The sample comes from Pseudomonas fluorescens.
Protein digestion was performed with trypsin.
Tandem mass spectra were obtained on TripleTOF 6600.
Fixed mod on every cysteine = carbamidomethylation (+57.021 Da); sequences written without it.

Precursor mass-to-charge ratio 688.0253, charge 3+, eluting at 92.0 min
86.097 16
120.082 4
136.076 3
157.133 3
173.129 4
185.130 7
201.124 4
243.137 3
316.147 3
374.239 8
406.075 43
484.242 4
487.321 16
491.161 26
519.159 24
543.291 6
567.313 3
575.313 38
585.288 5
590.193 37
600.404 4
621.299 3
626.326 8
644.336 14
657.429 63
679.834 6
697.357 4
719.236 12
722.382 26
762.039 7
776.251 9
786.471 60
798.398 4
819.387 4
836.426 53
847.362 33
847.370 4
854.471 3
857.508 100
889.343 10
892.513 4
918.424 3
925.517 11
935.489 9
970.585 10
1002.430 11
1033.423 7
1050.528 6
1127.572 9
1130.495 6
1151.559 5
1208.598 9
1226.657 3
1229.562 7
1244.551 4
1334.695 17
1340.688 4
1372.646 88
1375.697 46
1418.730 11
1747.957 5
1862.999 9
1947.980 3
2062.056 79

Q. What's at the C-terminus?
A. R = arginine.

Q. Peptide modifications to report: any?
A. No modifications to list.

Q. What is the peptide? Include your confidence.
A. IAATWTPIGTDVNFGEITR
Confidence: 0.95
Not ruled out: LAATWTPLGTDVNFGEITR, probability 0.05

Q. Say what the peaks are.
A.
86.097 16 immonium L/I
120.082 4 immonium F
136.076 3 ?
157.133 3 a2
173.129 4 ?
185.130 7 b2
201.124 4 ?
243.137 3 ?
316.147 3 ?
374.239 8 ?
406.075 43 ?
484.242 4 internal PIGTD
487.321 16 ?
491.161 26 ?
519.159 24 ?
543.291 6 b5
567.313 3 ?
575.313 38 y5
585.288 5 ?
590.193 37 ?
600.404 4 ?
621.299 3 ?
626.326 8 b6-H2O
644.336 14 b6
657.429 63 ?
679.834 6 ?
697.357 4 ?
719.236 12 ?
722.382 26 y6
762.039 7 ?
776.251 9 ?
786.471 60 ?
798.398 4 ?
819.387 4 y7-NH3
836.426 53 y7
847.362 33 ?
847.370 4 ?
854.471 3 b8
857.508 100 ?
889.343 10 ?
892.513 4 ?
918.424 3 ?
925.517 11 ?
935.489 9 y8
970.585 10 ?
1002.430 11 ?
1033.423 7 ?
1050.528 6 y9
1127.572 9 b11
1130.495 6 ?
1151.559 5 y10
1208.598 9 y11
1226.657 3 b12
1229.562 7 ?
1244.551 4 ?
1334.695 17 ?
1340.688 4 b13
1372.646 88 ?
1375.697 46 ?
1418.730 11 y13
1747.957 5 ?
1862.999 9 ?
1947.980 3 ?
2062.056 79 precursor

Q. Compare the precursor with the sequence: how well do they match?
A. That is an error of +0.5 ppm, since the calculated m/z is 688.0250.